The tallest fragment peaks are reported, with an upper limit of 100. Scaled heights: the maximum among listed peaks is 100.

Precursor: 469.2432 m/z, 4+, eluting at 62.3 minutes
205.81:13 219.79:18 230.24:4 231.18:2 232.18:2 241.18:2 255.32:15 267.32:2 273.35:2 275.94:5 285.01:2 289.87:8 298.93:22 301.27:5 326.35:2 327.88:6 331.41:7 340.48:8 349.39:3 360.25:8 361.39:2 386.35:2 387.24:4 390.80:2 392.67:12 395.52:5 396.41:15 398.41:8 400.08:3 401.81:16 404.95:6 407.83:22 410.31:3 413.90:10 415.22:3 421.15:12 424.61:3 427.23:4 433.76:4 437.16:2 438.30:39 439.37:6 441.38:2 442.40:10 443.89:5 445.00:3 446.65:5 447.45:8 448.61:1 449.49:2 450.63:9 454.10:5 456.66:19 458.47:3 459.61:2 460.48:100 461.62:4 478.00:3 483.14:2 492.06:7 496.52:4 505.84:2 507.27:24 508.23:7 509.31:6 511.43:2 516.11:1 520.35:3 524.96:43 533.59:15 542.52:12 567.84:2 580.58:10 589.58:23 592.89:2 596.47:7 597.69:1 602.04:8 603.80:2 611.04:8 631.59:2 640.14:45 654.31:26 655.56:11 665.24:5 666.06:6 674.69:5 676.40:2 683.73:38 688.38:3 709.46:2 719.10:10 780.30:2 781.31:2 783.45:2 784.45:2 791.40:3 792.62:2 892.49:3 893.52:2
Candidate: [TMT6plex]-AHASTEGVTHFFQGR (99%)
Monoisotopic mass: 1872.9434 Da
Intensity explained: 49%
Cleavages seen: 12 of 14
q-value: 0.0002
Species: Paratrimastix pyriformis
Order not fixed by the main ion series: Q13-R15
Peak assignments: 360.25 y3, 507.27 y4, 654.31 y5, 791.40 y6, 396.41 y6²⁺, 892.49 y7, 524.96 y9²⁺, 589.58 y10²⁺, 640.14 y11²⁺, 683.73 y12²⁺, 719.10 y13²⁺, 301.27 b1, 438.30 b2, 219.79 b2²⁺, 255.32 b3²⁺, 596.47 b4, 298.93 b4²⁺, 413.90 b6²⁺, 442.40 b7²⁺, 542.52 b9²⁺, 407.83 b10³⁺, 410.31 a2, 361.39 y3 iso1, 439.37 b2 iso1, 508.23 y4 iso1, 893.52 y7 iso1

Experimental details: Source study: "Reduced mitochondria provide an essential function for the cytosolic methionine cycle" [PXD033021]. Derived from Paratrimastix pyriformis. Recorded for this sample: material: cells; tmt channels: differential centrifugation subcellular fractions (LOPIT). The digesting enzyme was trypsin. The measurements used Orbitrap Fusion as the mass spectrometer and CID for fragmentation. Fragment tolerance: 0.5 m/z.